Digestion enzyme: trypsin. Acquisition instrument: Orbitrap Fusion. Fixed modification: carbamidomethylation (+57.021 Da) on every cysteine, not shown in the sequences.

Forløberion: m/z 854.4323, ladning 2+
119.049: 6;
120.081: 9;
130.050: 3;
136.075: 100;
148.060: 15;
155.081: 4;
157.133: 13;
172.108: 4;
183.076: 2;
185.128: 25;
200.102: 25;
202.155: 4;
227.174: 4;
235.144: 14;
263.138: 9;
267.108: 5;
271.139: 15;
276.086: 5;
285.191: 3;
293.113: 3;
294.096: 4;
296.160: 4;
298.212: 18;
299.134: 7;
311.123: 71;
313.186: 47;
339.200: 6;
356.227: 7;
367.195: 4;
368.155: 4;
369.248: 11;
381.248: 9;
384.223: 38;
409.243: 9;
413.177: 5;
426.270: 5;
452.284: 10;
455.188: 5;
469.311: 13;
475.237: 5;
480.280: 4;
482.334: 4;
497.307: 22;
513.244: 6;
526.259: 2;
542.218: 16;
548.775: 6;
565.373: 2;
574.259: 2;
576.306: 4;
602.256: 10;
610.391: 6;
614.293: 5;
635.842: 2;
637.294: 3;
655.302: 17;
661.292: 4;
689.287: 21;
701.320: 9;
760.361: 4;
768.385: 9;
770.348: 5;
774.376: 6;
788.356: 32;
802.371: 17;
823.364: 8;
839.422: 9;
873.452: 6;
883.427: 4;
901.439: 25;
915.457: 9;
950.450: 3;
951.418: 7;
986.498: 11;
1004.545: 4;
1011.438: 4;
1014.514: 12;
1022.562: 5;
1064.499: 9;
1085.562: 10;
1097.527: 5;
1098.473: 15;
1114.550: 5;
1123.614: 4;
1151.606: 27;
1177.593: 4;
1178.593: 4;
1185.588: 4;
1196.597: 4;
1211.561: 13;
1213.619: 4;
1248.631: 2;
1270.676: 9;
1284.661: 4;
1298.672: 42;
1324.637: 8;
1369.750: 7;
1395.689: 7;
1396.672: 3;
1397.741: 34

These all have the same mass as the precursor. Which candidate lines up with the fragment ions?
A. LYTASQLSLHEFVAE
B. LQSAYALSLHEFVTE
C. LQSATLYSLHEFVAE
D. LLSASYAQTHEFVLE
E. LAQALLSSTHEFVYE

LAQALLSSTHEFVYE, candidate E. The b and y ions that match come to 1 for A, 2 for B, 1 for C, 2 for D and 18 for E.

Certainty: 0.99
Fragment matches: 120.081 = imm F | 130.050 = y1-H2O | 136.075 = imm Y | 148.060 = y1 | 157.133 = a2 | 172.108 = int(AQ-CO) | 185.128 = b2 | 200.102 = int(AQ) | 227.174 = int(LL) | 235.144 = int(VY-CO) | 263.138 = int(VY) | 267.108 = int(HE) | 271.139 = int(AQA) | 285.191 = a3 | 293.113 = y2-H2O | 296.160 = b3-NH3 | 298.212 = int(ALL) | 311.123 = y2 | 313.186 = b3 | 356.227 = a4 | 367.195 = b4-NH3 | 368.155 = int(THE) | 384.223 = b4 | 413.177 = int(SSTH) | 426.270 = int(QALL) | 455.188 = int(STHE) | 469.311 = a5 | 480.280 = b5-NH3 | 497.307 = b5 | 513.244 = int(HEFV) | 576.306 = b11++ | 610.391 = b6 | 823.364 = y6 | 1004.545 = b10-H2O | 1011.438 = y8 | 1022.562 = b10 | 1098.473 = y9 | 1123.614 = a11 | 1151.606 = b11 | 1211.561 = y10 | 1270.676 = a12 | 1298.672 = b12 | 1324.637 = y11 | 1369.750 = a13 | 1395.689 = y12 | 1397.741 = b13